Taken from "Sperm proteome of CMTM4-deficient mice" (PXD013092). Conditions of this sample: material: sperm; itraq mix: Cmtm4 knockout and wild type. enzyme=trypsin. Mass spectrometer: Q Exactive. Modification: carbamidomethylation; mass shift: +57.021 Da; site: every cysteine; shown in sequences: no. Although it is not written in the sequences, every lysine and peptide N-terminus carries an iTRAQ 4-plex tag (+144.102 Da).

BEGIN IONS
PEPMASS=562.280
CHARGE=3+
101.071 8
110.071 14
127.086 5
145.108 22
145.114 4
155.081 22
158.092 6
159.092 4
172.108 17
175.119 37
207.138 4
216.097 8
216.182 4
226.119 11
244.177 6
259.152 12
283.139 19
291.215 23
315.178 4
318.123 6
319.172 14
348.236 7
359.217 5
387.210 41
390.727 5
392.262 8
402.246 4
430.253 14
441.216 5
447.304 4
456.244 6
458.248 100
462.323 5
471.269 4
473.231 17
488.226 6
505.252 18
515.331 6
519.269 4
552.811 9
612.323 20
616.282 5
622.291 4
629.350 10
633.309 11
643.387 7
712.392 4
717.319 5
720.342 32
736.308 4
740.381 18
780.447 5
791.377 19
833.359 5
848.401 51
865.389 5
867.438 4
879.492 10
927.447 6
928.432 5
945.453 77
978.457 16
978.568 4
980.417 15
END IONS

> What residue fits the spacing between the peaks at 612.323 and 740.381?
The match is glutamine (Q): gap 128.058, residue mass 128.059.

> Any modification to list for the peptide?
The answer is no.

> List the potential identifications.
1. NQAPGQPGASQWGSR - 0.99

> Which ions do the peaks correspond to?
101.071 -> Imm-Q | 127.086 -> internal PG-CO | 145.108 -> intact tag | 155.081 -> internal PG | 158.092 -> y1-NH3 | 159.092 -> Imm-W | 175.119 -> y1 | 216.097 -> internal SQ | 226.119 -> internal QP | 259.152 -> b1 | 283.139 -> internal PGQ | 319.172 -> y3 | 359.217 -> a2 | 387.210 -> b2 | 430.253 -> a3 | 458.248 -> b3 | 473.231 -> y9^2+ | 488.226 -> y4-NH3 | 505.252 -> y4 | 612.323 -> b5 | 616.282 -> y5-NH3 | 633.309 -> y5 | 720.342 -> y6 | 740.381 -> b6 | 791.377 -> y7 | 848.401 -> y8 | 927.447 -> y9-H2O | 928.432 -> y9-NH3 | 945.453 -> y9

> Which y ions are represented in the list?
y1, y3, y4, y5, y6, y7, y8 and y9.

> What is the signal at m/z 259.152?
What appears at m/z 259.152 is b1, namely the first residue (N), charge 1+.

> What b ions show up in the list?
b1, b2, b3, b5 and b6.

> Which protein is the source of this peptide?
DAZ-associated protein 1 (Dazap1, Q9JII5), residues 195 to 209.